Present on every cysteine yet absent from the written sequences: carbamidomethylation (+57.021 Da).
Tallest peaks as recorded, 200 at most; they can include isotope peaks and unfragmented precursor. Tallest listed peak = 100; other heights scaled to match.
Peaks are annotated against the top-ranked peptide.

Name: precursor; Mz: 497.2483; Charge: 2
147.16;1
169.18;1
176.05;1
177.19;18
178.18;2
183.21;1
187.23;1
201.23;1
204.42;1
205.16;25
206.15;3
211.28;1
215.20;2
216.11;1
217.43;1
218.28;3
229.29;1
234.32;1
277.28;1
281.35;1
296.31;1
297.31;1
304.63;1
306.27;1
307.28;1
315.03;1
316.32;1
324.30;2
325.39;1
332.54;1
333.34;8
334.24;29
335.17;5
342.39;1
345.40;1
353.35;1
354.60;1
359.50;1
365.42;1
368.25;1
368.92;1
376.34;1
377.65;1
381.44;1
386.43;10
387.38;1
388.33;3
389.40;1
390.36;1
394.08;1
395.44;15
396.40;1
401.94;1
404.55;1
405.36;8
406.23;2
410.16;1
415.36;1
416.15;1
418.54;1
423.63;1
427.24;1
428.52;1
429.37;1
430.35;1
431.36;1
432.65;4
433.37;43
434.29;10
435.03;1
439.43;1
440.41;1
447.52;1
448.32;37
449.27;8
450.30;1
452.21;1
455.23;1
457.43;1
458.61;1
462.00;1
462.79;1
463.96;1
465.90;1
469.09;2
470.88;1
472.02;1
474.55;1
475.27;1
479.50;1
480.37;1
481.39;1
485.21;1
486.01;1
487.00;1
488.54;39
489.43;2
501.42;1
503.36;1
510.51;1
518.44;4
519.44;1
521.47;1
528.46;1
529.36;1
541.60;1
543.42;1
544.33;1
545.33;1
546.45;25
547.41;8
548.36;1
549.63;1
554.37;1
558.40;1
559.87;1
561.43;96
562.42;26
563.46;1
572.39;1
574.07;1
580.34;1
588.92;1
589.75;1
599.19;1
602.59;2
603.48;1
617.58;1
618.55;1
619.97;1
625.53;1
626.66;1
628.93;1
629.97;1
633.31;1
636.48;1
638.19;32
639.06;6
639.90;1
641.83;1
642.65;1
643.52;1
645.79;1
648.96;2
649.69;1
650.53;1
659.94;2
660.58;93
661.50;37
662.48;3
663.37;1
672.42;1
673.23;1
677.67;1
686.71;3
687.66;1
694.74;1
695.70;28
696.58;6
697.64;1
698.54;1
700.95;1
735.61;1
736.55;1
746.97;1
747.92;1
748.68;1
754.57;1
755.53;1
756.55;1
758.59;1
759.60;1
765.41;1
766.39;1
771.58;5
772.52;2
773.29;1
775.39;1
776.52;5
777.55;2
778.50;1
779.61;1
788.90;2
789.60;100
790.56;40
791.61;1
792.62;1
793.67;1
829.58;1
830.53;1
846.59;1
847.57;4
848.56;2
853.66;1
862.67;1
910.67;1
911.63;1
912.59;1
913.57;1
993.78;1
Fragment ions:
m/z 789.60: y7
m/z 561.43: y5
m/z 660.58: y6
m/z 433.37: b4
m/z 790.56: y7 13C
m/z 488.54: p-H2O(2+)
m/z 448.32: y4
m/z 334.24: b3
m/z 562.42: y5 13C
m/z 205.16: b2
m/z 546.45: b5
m/z 177.19: a2
m/z 395.44: y7(2+)
m/z 434.29: b4 13C
m/z 386.43: y7-H2O(2+)
m/z 333.34: y3
m/z 449.27: y4 13C
m/z 547.41: b5 13C
m/z 405.36: a4
m/z 771.58: y7-H2O
m/z 776.52: b7
m/z 847.57: b8
m/z 518.44: a5
m/z 218.28: y2
m/z 777.55: b7 13C
m/z 848.56: b8 13C
Assignment: GFEVIDDAK [0.99]
Formula: C44H68N10O16
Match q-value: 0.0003
Precursor neutral mass: 992.482 Da
Residues whose order the peaks leave open: G1-F2

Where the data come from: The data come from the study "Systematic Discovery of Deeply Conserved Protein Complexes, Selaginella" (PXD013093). Sample origin: Selaginella moellendorffii. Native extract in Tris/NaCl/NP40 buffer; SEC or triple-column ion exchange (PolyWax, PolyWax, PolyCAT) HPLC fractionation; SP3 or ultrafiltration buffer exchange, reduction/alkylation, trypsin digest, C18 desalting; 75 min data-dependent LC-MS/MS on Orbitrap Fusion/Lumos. Experimental condition: run type: fraction series; material: green tissue; extract: native protein extract, size exclusion chromatography; fraction: SEC fraction 30. The proteins had been digested by trypsin. Instrument of acquisition: Orbitrap Fusion Lumos. Fragments were measured at unit resolution, so match them within 0.5 m/z.